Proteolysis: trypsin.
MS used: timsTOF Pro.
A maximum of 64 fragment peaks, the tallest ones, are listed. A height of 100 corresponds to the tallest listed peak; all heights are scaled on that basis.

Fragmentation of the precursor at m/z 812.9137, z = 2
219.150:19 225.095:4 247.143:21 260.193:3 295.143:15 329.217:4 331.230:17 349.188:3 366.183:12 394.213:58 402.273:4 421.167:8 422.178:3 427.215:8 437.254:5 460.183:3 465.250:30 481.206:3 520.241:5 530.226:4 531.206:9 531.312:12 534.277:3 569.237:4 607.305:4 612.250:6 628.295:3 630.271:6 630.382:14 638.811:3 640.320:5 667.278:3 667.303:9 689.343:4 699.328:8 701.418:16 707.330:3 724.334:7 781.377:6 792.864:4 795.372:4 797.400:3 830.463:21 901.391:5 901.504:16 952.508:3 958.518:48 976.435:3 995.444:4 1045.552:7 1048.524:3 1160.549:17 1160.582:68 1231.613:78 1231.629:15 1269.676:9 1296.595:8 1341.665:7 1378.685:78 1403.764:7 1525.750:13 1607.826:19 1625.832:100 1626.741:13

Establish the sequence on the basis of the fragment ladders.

A precursor at m/z 812.9137 with charge 2+ means a neutral mass of 1623.813 Da.

We read the y series from the C-terminus, starting from water plus a proton (19.018):
y2 260.193: +241.175 = tentatively K + L/I, order unknown
y3 331.230: +71.037 = A
y4 402.273: +71.043 = A
y5 531.312: +129.039 = E
y6 630.382: +99.070 = V
y7 701.418: +71.036 = A
y8 830.463: +129.045 = E
y9 901.504: +71.041 = A
y10 958.518: +57.014 = G
y11 1045.552: +87.034 = S
y12 1160.582: +115.030 = tentatively D
y13 1231.613: +71.031 = A
y14 1378.685: +147.072 = F
y15 1525.750: +147.065 = F
How far from the last y ion to MH+? 99.07 = V

b fragments, read from the N-terminus, starting with one proton (1.007):
b2 247.143: +246.136 = tentatively F + V, order unknown
b3 394.213: +147.070 = F
b4 465.250: +71.037 = A
b6 667.303: +202.053 = tentatively D + S, order unknown
b7 724.334: +57.031 = G
b8 795.372: +71.038 = A
b10 995.444: +200.072 = tentatively A + E, order unknown

Reading, N- to C-terminus: VFFA<gap 115.030>SGAEAVEAA<gap 241.175> (unresolved stretches are given as masses).

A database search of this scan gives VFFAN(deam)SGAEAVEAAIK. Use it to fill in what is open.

N(deam) weighs 115.027, for the gap of 115.030.
IK weighs 241.179, for the gap of 241.175.
Calculated mass 1623.814 Da; observed 1623.813 Da.

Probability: 0.99
Fragment annotation: 1378.685 y14, 1231.613 y13, 1160.582 y12, 394.213 b3, 958.518 y10, 465.250 b4, 830.463 y8, 247.143 b2, 219.150 a2, 331.230 y3, 701.418 y7, 901.504 y9, 295.143 internal FF, 630.382 y6, 1525.750 y15, 531.312 y5, 366.183 internal FFA, 667.303 b6, 1045.552 y11, 724.334 b7, 437.254 a4, 402.273 y4, 995.444 b10, 795.372 b8, 607.305 y13-H2O++, 260.193 y2, 481.206 internal FFAN(deam)